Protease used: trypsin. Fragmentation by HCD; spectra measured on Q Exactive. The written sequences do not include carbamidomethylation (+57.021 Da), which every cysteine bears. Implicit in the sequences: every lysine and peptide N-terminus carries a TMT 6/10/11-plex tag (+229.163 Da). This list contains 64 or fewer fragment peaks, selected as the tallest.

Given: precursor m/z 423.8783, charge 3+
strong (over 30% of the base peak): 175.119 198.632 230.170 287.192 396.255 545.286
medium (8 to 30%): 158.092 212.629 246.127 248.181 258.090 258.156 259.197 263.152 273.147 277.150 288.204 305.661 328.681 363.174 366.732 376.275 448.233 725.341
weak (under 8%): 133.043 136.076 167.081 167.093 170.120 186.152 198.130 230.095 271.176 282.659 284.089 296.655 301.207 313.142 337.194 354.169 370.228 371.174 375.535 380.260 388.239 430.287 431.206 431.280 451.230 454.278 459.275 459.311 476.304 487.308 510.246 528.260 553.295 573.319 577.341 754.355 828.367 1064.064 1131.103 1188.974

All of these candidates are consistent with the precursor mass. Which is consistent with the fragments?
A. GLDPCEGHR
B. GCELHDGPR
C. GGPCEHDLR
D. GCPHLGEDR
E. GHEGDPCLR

GHEGDPCLR, labeled E. Totals of matched b and y ions: 2 for A, 2 for B, 3 for C, 2 for D and 12 for E.

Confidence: 99%
Fragment assignments: {"Imm-C(cam)": 133.04, "y1-NH3": 158.09, "y1": 175.12, "b2++": 212.63, "PC-CO internal": 230.10, "cleaved tag": 230.17, "PC internal": 258.09, "a1": 259.20, "y2-NH3": 271.18, "y4++": 273.15, "b3++": 277.15, "b1": 287.19, "y2": 288.20, "b4-H2O++": 296.66, "b4++": 305.66, "b5-H2O++": 354.17, "b5++": 363.17, "PCL internal": 371.17, "a2": 396.26, "y3-NH3": 431.21, "y3": 448.23, "y4-NH3": 528.26, "y4": 545.29, "b3": 553.30, "b5": 725.34, "y7-H2O": 828.37}